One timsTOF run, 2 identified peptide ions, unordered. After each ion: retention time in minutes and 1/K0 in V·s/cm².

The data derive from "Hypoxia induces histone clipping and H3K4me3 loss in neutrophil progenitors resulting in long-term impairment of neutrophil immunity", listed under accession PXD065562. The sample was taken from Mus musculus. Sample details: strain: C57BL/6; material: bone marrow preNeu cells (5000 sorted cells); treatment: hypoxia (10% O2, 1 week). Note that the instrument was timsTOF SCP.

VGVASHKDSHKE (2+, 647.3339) RT 11.3 min; 1/K0 = 1.006
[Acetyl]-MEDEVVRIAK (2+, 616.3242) RT 21.1 min; 1/K0 = 0.984